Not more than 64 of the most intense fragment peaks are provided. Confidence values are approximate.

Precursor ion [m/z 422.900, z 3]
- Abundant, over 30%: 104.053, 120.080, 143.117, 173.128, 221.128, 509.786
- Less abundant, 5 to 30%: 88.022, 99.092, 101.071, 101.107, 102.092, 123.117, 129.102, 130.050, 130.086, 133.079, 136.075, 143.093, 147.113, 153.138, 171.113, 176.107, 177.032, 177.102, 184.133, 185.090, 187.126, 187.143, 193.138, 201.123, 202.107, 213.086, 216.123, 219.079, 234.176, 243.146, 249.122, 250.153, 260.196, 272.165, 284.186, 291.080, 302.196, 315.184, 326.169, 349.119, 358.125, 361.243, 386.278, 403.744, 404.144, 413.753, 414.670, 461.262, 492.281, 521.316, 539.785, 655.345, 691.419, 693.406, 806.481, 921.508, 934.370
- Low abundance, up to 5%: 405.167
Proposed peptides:
- TFPDIIRNYK - 99%
Formula: C59H91N15O16; Matched intensity: 36%; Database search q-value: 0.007; Observed mass: 1265.678 Da; Residues the ladder does not order: T1-F2, I6-Y9
Peak labels:
101.107  immonium K
120.080  immonium F
129.102  y1-H2O
130.086  y1-NH3
136.075  immonium Y
147.113  y1
221.128  a2
249.122  b2
326.169  int. PDI
403.744  y6(2+)
461.262  y7(2+)
509.786  y8(2+)
693.406  y5
806.481  y6
921.508  y7

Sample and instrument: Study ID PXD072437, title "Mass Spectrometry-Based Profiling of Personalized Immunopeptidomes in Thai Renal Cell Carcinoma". The sample was sourced from Homo sapiens. Immunopeptidomes of renal cell carcinoma tumours from 13 patients were profiled to find tumour-specific HLA class I ligands and neoantigens. Patient exome sequencing gave personalised protein databases. Peptides were identified by database search and de novo sequencing, and each tumour's peptides were fractionated and run as a fraction series. No protease was used to prepare these peptides. The experiment used Q Exactive HF as its mass spectrometer.